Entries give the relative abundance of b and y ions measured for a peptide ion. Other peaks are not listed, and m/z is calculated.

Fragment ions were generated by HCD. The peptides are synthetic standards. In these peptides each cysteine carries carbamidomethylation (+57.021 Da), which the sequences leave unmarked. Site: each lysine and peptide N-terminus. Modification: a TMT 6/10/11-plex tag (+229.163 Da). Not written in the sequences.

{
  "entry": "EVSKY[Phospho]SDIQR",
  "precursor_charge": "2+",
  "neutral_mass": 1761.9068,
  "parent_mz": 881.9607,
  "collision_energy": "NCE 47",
  "Mz": [175.119, 303.178, 359.213, 416.262, 458.281, 531.289, 545.313, 573.304, 618.321, 674.333, 861.350, 902.571, 1347.660],
  "ab": [100, 22, 98, 98, 28, 6, 14, 1, 4, 5, 1, 2, 1],
  "ann": ["y(1)", "y(2)", "b(1)", "y(3)", "b(2)", "y(4)", "b(3)", "b(5)++", "y(5)", "b(7)++", "y(6)", "b(4)", "b(7)"]
}

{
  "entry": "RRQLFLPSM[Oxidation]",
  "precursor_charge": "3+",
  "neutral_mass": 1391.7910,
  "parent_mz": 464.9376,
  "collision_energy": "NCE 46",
  "Mz": [166.053, 253.085, 271.690, 335.719, 350.138, 386.271, 392.261, 465.795, 522.337, 542.372, 570.864, 670.431, 783.515, 930.583],
  "ab": [73, 20, 22, 48, 5, 12, 67, 100, 12, 5, 2, 5, 12, 18],
  "ann": ["y(1)", "y(2)", "b(2)++", "b(3)++", "y(3)", "b(1)", "b(4)++", "b(5)++", "b(6)++", "b(2)", "b(7)++", "b(3)", "b(4)", "b(5)"]
}

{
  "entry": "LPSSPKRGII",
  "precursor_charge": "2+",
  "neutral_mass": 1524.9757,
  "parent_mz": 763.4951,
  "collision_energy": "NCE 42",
  "Mz": [343.254, 440.307, 456.813, 458.309, 500.329, 527.339, 592.372, 612.895, 614.371, 641.406, 697.948, 912.619, 999.651, 1068.682, 1086.683, 1183.736],
  "ab": [100, 3, 3, 7, 2, 6, 36, 5, 8, 3, 3, 9, 4, 2, 7, 96],
  "ann": ["b(1)", "b(2)", "y(6)++", "y(4)", "y(7)++", "b(3)", "y(9)++", "b(7)++", "b(4)", "b(8)++", "b(9)++", "y(6)", "y(7)", "b(6)", "y(8)", "y(9)"]
}

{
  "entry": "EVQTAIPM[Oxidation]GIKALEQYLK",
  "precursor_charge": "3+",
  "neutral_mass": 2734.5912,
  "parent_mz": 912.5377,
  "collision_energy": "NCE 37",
  "Mz": [359.213, 376.276, 458.281, 489.360, 586.340, 652.423, 687.387, 725.955, 758.425, 780.482, 782.497, 811.008, 821.984, 857.502, 871.509, 909.524, 914.044, 933.052, 1022.608, 1075.637, 1093.646],
  "ab": [65, 48, 39, 22, 39, 17, 35, 22, 100, 22, 4, 17, 9, 9, 100, 17, 4, 26, 17, 4, 22],
  "ann": ["b(1)", "y(1)", "b(2)", "y(2)", "b(3)", "y(3)", "b(4)", "y(8)++", "b(5)", "y(4)", "y(9)++", "y(10)++", "b(11)++", "b(12)++", "b(6)", "y(5)", "b(13)++", "y(12)++", "y(6)", "y(15)++", "y(7)"]
}

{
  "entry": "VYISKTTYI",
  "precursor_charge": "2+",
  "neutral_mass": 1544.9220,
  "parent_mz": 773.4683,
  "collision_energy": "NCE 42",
  "Mz": [295.165, 329.239, 492.302, 525.342, 575.865, 605.386, 626.389, 692.418, 707.921, 854.518, 941.551, 1054.635, 1217.698],
  "ab": [4, 100, 92, 13, 12, 39, 11, 21, 2, 8, 18, 5, 11],
  "ann": ["y(2)", "b(1)", "b(2)", "b(5)++", "b(6)++", "b(3)", "b(7)++", "b(4)", "b(8)++", "y(5)", "y(6)", "y(7)", "y(8)"]
}

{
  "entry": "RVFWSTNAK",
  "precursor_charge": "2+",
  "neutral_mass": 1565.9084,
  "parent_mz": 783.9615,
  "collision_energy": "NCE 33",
  "Mz": [376.276, 386.271, 447.313, 485.340, 561.356, 632.408, 662.403, 749.435, 818.487, 935.515, 1082.583, 1120.610, 1181.652, 1191.647],
  "ab": [95, 100, 37, 24, 19, 19, 26, 60, 20, 30, 39, 20, 55, 28],
  "ann": ["y(1)", "b(1)", "y(2)", "b(2)", "y(3)", "b(3)", "y(4)", "y(5)", "b(4)", "y(6)", "y(7)", "b(7)", "y(8)", "b(8)"]
}

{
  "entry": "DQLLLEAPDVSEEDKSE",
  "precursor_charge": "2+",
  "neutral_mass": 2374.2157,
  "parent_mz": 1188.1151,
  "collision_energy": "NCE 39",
  "Mz": [345.197, 473.256, 586.340, 592.350, 699.424, 707.377, 812.508, 836.420, 941.551, 965.462, 1012.588, 1052.495, 1151.563, 1224.667, 1266.590, 1363.643, 1434.680, 1563.722, 1676.806, 1789.891],
  "ab": [64, 99, 100, 59, 87, 15, 39, 11, 37, 5, 13, 10, 11, 3, 2, 14, 6, 2, 1, 1],
  "ann": ["b(1)", "b(2)", "b(3)", "y(3)", "b(4)", "y(4)", "b(5)", "y(5)", "b(6)", "y(6)", "b(7)", "y(7)", "y(8)", "b(9)", "y(9)", "y(10)", "y(11)", "y(12)", "y(13)", "y(14)"]
}